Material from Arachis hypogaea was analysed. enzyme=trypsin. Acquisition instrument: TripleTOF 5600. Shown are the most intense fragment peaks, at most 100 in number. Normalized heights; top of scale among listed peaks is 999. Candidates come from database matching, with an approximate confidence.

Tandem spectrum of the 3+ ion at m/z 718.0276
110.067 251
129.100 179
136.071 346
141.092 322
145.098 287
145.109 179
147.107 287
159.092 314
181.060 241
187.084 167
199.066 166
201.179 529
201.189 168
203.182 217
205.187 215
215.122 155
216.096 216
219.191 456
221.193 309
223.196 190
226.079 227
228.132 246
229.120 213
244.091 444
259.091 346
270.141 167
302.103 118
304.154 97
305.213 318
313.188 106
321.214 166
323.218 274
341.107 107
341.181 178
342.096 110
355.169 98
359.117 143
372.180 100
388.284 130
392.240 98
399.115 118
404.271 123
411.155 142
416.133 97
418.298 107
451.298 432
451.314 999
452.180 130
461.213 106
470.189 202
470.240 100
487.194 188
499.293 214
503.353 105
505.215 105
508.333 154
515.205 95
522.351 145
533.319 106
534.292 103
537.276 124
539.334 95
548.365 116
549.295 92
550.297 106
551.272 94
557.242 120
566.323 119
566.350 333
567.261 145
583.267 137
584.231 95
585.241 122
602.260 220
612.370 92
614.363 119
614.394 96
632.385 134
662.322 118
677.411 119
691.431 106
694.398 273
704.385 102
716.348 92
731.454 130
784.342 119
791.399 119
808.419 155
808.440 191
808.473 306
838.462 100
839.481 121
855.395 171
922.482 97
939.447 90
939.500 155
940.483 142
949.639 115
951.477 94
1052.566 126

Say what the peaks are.
  451.31 y1
  694.40 y3
  808.44 y4
  470.24 y5++
  1052.57 y6
  244.09 b2
  359.12 b3
  416.13 b4
  515.21 b5
  226.08 b2-H2O
  341.11 b3-H2O
  399.12 b4-NH3
  584.23 b6-H2O
  784.34 b8-H2O
  216.10 a2

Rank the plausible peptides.
NEDGVSLSALNLMNQDK[iTRAQ8plex] (99%)

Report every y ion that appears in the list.
y1, y3, y4, y5 and y6.

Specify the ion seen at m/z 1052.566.
m/z 1052.566 = y6; the last 6 residues (LMNQDK), charge 1+.